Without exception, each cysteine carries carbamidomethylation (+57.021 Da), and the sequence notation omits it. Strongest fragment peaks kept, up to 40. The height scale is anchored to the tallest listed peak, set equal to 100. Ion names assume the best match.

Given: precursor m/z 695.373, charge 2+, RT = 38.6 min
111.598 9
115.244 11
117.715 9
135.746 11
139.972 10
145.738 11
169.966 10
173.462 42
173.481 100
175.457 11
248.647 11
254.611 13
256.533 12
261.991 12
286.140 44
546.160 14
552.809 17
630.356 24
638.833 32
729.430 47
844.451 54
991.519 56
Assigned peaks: 630.356 y5; 729.430 y6 +V; 844.451 y7 +D; 991.519 y8 +F; 552.809 y9^2 +L; 638.833 y11^2 +GD; 286.140 b3 +IGD
Top candidate: IGDLFDVRPTEK - almost certain
Intensity explained: 49% | From protein: Protein BFR2 (bfr2, B6JYE3) | Residues: 11-22 | Precursor neutral mass: 1388.731 Da | Stretches of unproven order: G2-D3, R8-K12

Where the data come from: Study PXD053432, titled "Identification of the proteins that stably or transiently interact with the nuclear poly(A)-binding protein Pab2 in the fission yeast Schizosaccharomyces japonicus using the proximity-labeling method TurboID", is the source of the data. The biological source of the sample is Schizosaccharomyces japonicus. Experimental condition: material: vegetative cells; genotype: Pab2-TurboID fusion; treatment: bait: Pab2-TurboID proximity labeling; extract: streptavidin enrichment of biotinylated proteins. The digesting enzyme was trypsin. Which instrument and fragmentation? Orbitrap Fusion and HCD.